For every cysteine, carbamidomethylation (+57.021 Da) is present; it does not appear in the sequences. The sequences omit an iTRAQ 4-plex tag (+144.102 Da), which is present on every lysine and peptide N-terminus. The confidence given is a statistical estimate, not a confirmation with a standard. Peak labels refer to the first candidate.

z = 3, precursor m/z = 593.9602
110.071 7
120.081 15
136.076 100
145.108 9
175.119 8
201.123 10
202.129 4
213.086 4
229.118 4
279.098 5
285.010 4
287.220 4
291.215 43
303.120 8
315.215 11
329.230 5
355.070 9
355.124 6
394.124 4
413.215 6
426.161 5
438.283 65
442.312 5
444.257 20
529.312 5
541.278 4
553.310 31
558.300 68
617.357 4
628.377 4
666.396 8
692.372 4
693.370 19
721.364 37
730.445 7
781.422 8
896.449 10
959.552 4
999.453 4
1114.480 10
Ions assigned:
- immonium F, 120.081
- immonium Y, 136.076
- whole tag, 145.108
- int. DL-CO, 201.123
- b_1, 202.129
- int. DL, 229.118
- int. YD, 279.098
- a_2, 287.220
- y_1, 291.215
- b_2, 315.215
- int. YDD, 394.124
- y_2, 438.283
- b_3, 444.257
- b_4-NH3, 541.278
- y_3, 553.310
- b_4, 558.300
- y_4, 666.396
- a_5, 693.370
- b_5, 721.364
- y_5, 781.422
- y_6, 896.449
- b_7, 999.453
- b_8, 1114.480
Candidates:
* GIENYYDDLDFK - 99%
Monoisotopic mass: 1778.8607 Da
Mass error: -1.1 ppm
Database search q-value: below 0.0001
Protein match: Tetraspanin-15 (Tspan15, F7BWT7)
Neutral mass: 1778.859 Da
Residues whose order the peaks leave open: none

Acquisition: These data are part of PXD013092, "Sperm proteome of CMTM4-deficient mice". The biological material was derived from Mus musculus. Sample conditions: material: sperm; itraq mix: Cmtm4 knockout and wild type. enzyme=trypsin. Instrument of acquisition: Q Exactive.